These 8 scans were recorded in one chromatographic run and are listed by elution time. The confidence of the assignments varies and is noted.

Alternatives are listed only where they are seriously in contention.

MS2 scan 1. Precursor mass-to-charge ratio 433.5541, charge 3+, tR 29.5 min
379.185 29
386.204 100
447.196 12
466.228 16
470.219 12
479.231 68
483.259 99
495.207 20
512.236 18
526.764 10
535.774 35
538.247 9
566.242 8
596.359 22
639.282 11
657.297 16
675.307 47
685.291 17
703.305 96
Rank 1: DLLEAHIPPGGR with an aluminium ion in place of three protons (+23.958 Da) (unlocalised), 90%
Identified fragments: 479.231 [y9²⁺]; 495.207 [b4]; 526.764 [y10-H2O²⁺]; 535.774 [y10²⁺]; 538.247 [a5]; 566.242 [b5]; 596.359 [y6]; 675.307 [a6]; 685.291 [b6-H2O]; 703.305 [b6]

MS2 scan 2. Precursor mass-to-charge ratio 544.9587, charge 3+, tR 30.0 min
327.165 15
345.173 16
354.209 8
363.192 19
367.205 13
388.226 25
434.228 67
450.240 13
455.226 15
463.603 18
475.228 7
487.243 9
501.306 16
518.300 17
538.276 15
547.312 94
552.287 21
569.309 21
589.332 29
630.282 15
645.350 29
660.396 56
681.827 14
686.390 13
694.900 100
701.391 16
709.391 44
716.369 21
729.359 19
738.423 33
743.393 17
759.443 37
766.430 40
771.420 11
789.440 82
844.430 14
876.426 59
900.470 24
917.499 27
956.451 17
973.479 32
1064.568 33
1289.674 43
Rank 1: TNKPQFQEIIAS(+27.99)TK, 65%; TNKPQFQEIIAST(+27.99)K, 25%
The fragments leave the site open.
Protein match: ATP synthase subunit alpha, chloroplastic (atpA, P56757) | Organism: Arabidopsis thaliana
Identified fragments for the first candidate: 327.165 [b3-NH3]; 363.192 [y3]; 434.228 [y4]; 487.243 [b8²⁺]; 547.312 [y5]; 569.309 [b5]; 645.350 [y11²⁺]; 660.396 [y6]; 709.391 [y12²⁺]; 789.440 [y7]; 844.430 [b7]; 900.470 [y8-NH3]; 917.499 [y8]; 956.451 [b8-NH3]; 973.479 [b8]; 1064.568 [y9]; 1289.674 [y11]

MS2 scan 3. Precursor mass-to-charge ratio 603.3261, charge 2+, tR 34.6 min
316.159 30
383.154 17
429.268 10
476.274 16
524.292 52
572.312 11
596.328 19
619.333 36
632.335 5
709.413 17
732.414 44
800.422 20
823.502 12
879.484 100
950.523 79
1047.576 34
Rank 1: SAPAFIE(+14.02)LDTK, 85%
Monoisotopic mass: 1204.6340 Da | Protein match: ATP synthase subunit beta, chloroplastic (atpB, P19366) | Organism: Arabidopsis thaliana
Identified fragments: 476.274 [y4]; 524.292 [y9²⁺]; 572.312 [PAFIE(+14.02) internal]; 619.333 [y5]; 732.414 [y6]; 879.484 [y7]; 950.523 [y8]; 1047.576 [y9]

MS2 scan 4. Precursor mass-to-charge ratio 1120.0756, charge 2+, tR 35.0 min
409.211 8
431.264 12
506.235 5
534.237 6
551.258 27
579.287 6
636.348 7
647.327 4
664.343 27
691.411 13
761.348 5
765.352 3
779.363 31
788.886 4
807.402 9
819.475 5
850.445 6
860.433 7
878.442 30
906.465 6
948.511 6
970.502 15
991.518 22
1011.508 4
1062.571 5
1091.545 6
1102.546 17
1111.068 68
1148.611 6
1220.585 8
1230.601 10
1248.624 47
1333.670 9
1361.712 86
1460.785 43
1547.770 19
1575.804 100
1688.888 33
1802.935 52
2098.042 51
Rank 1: unidentified

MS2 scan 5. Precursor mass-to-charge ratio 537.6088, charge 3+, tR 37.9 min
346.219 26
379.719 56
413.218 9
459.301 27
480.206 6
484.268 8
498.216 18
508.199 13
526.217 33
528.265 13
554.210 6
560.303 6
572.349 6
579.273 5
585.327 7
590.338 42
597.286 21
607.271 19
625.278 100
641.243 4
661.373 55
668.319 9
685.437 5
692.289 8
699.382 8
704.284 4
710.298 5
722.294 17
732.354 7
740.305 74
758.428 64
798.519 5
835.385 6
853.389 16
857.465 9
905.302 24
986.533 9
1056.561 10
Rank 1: VSSVEVDLPAMLAQK, carrying an aluminium ion in place of three protons (+23.958 Da) at an undetermined site, 90%
Identified fragments: 379.719 [y7²⁺]; 459.301 [y4]; 498.216 [a5]; 508.199 [b5-H2O]; 526.217 [b5]; 590.338 [y5]; 597.286 [a6]; 607.271 [b6-H2O]; 625.278 [b6]; 661.373 [y6]; 722.294 [b7-H2O]; 740.305 [b7]; 758.428 [y7]; 835.385 [b8-H2O]; 853.389 [b8]; 986.533 [y9]

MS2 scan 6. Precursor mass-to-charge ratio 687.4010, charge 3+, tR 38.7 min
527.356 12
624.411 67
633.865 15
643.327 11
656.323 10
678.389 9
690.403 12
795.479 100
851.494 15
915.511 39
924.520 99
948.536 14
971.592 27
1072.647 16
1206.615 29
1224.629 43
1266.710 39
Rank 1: VIEEPLIH(+57.02)TFSLPPALVK, 40%
Identified fragments: 527.356 [y5]; 624.411 [y6]; 633.865 [y11²⁺]; 690.403 [y12²⁺]; 795.479 [y14²⁺]; 851.494 [y15-NH3²⁺]; 915.511 [y16-H2O²⁺]; 924.520 [y16²⁺]; 948.536 [b17-H2O²⁺]; 971.592 [y9]; 1072.647 [y10]; 1266.710 [y11]

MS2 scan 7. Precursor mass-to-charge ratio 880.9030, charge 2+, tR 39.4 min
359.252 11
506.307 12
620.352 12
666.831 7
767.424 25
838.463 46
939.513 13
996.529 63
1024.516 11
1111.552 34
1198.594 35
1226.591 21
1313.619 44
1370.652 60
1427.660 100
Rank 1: ADFGGS(+27.99)SDGTAFNFLAR, 50%; ADFGGSS(+27.99)DGTAFNFLAR, 40%
The fragments leave the site open.
Identified fragments for the first candidate: 506.307 [y4]; 620.352 [y5]; 767.424 [y6]; 838.463 [y7]; 939.513 [y8]; 996.529 [y9]; 1111.552 [y10]; 1198.594 [y11]; 1313.619 [y12]; 1370.652 [y13]; 1427.660 [y14]

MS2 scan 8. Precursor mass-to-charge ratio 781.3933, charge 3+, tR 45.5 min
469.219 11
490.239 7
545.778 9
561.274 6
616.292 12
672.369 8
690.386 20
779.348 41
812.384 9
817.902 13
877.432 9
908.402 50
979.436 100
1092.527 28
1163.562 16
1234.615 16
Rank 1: TLQYLAPYTGAALAEYFMYR, 90%
Monoisotopic mass: 2341.1453 Da | Protein match: ATP synthase subunit alpha, chloroplastic (atpA, P56757) | Organism: Arabidopsis thaliana
Identified fragments: 469.219 [y3]; 561.274 [PYTGAA internal]; 616.292 [y4]; 672.369 [b6-H2O]; 690.386 [b6]; 779.348 [y5]; 817.902 [y14-H2O²⁺]; 908.402 [y6]; 979.436 [y7]; 1092.527 [y8]; 1163.562 [y9]; 1234.615 [y10]

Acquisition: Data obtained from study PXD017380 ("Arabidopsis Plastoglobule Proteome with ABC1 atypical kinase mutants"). Organism(s): Arabidopsis thaliana. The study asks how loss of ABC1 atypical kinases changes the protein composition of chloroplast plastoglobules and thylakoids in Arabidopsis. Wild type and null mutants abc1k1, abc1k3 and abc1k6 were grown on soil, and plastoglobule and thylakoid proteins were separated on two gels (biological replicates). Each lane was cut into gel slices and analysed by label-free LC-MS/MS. Sample details: strain: Col-0; time: 2.5 weeks growth; medium: soil, 16 hour photoperiod. Peptides were produced with trypsin as the protease. Spectra were acquired on Q Exactive.